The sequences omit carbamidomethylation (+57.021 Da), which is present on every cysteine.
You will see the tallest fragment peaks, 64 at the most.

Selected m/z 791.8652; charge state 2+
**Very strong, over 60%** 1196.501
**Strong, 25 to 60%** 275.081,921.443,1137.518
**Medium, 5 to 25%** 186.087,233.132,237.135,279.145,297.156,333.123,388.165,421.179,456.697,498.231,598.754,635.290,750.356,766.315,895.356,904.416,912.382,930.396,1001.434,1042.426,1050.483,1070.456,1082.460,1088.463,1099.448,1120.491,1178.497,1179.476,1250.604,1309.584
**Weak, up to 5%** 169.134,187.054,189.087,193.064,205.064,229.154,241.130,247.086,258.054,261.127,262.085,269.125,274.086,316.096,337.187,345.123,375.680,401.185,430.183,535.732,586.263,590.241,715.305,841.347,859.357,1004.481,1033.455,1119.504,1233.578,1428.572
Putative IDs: {"ANM[Oxidation]ISEPRISYGND": "90%"}
Chemical formula: C65H103N19O25S | Monoisotopic mass: 1581.7093 Da | Intensity explained: 30% | Bond coverage: 5 of 13 | From protein: Amyloid-beta precursor protein (App, P12023) | Organism: Mus musculus | Measured neutral mass: 1581.716 Da | Residues the ladder does not order: A1-N2, P7-D14
Annotated peaks:
mz,ion
186.087,b2
269.125,b3-CH4SO
316.096,b3-NH3
333.123,b3
904.416,y8-NH3
921.443,y8
1033.455,y9-NH3
1050.483,y9
1119.504,y10-H2O
1120.491,y10-NH3
1137.518,y10
1233.578,y11-NH3
1250.604,y11

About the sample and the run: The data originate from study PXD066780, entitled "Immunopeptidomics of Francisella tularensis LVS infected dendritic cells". Prep note: protease digestion skipped. Instrument = Q Exactive.